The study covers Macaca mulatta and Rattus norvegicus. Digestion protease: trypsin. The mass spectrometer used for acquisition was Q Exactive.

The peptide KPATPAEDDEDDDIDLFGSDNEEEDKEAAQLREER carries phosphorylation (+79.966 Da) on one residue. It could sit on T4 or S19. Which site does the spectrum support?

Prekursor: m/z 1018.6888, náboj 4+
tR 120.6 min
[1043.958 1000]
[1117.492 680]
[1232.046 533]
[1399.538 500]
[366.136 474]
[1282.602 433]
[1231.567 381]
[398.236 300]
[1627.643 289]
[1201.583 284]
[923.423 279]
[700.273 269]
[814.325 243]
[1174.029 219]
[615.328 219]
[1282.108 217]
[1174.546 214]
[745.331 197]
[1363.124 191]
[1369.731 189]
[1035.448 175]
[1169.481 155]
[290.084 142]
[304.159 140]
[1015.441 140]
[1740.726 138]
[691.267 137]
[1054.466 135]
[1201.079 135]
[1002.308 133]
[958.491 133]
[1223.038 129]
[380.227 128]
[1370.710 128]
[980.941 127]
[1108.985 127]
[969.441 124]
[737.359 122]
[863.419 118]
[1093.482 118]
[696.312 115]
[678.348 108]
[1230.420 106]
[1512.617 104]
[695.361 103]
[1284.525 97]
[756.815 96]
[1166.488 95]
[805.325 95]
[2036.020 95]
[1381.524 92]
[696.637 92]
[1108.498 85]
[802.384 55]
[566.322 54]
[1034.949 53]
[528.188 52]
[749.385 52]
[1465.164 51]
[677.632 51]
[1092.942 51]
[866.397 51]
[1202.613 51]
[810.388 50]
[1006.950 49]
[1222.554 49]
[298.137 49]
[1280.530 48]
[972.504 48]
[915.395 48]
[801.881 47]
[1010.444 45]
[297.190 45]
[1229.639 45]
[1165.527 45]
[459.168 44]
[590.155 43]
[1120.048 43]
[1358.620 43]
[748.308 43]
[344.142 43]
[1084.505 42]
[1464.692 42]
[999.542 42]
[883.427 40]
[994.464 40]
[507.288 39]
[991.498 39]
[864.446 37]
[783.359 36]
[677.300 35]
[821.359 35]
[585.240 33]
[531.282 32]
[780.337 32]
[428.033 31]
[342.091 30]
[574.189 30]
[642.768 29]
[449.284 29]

ion(s): b4 at 398.236, b13 at 1399.538 and b15 at 1627.643 | fits: S19 | does not fit: T4. The modification is assigned to S19: KPATPAEDDEDDDIDLFGS[Phospho]DNEEEDKEAAQLREER.

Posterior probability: 90%
Interpreted peaks: y2 at 304.159; y8 at 972.504; y10 at 1229.639; y10^2+ at 615.328; y12^2+ at 737.359; y13^2+ at 801.881; y14^2+ at 866.397; y15^2+ at 923.423; y16^2+ at 980.941; y18^2+ at 1092.942; y19^2+ at 1166.488; y21^2+ at 1280.530; b3 at 297.190; b4 at 398.236; b6 at 566.322; b7 at 695.361; b8 at 810.388; b10 at 1054.466; b11 at 1169.481; b11^2+ at 585.240; b12 at 1284.525; b12^2+ at 642.768; b13 at 1399.538; b13^2+ at 700.273; b14 at 1512.617; b14^2+ at 756.815; b15 at 1627.643; b15^2+ at 814.325; b16 at 1740.726; y17-H3PO4^2+ at 1015.441; y18-H3PO4^2+ at 1043.958; y19-H3PO4^2+ at 1117.492; y20-H3PO4^2+ at 1174.029; b4-H2O at 380.227; b7-NH3 at 678.348; b13-H2O at 1381.524; b13-H2O^2+ at 691.267; b14-NH3^2+ at 748.308; b15-H2O^2+ at 805.325; internal PAE at 298.137; internal DDI at 344.142; internal DDDI at 459.168; internal PAEDD at 528.188; y13^2+ isotope at 802.384